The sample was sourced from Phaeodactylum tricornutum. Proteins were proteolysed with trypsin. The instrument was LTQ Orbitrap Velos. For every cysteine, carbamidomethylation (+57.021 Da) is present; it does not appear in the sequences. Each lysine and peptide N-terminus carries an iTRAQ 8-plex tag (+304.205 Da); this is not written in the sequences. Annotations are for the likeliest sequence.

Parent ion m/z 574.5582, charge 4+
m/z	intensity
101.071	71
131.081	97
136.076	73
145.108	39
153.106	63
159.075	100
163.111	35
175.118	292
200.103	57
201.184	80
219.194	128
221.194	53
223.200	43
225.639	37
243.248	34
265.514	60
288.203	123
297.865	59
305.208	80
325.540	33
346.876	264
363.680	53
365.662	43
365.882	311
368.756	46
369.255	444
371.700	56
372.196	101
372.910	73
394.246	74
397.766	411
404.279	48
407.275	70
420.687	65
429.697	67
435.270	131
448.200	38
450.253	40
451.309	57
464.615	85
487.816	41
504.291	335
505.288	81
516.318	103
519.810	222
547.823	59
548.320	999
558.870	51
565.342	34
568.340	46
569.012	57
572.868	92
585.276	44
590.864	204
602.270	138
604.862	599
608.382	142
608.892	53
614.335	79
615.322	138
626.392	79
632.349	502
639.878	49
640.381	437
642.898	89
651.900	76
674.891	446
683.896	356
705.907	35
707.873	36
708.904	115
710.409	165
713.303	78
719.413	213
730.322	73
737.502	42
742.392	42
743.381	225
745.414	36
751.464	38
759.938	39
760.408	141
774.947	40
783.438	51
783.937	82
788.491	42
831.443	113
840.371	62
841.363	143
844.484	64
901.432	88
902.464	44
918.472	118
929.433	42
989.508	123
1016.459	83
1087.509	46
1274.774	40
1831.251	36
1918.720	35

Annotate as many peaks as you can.
548.320 [b5++], 604.862 [b6++], 632.349 [y5-H3PO4], 674.891 [b8-H2O++], 369.255 [b1++], 640.381 [b7++], 397.766 [b2++], 683.896 [b8++], 504.291 [y4-H3PO4], 175.118 [y1], 519.810 [b4++], 719.413 [b9++], 710.409 [b9-H2O++], 841.363 [y6-NH3], 760.408 [y6-H3PO4], 602.270 [y4], 435.270 [y3], 989.508 [y9-H3PO4], 288.203 [y2], 918.472 [y8-H3PO4], 831.443 [y7-H3PO4], 159.075 [int AS], 131.081 [int AS-CO], 1016.459 [y8], 783.937 [b10++ M+1], 305.208 [cleaved tag], 713.303 [y5-NH3], 730.322 [y5], 101.071 [Imm-Q], 429.697 [y6++], 420.687 [y6-H2O++], 840.371 [y6-H2O], 200.103 [int AQ], 783.438 [b10++], 1087.509 [y9], 365.662 [y5++], 929.433 [y7], 737.502 [b1], 774.947 [b10-NH3++]

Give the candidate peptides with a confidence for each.
KGPM(ox)GLASAQQS(ph)FLR
Est. probability: 99%

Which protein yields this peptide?
WW domain-containing protein (PTTT1_LOCUS11486, A0A8J9X1E9), residues 47 to 61.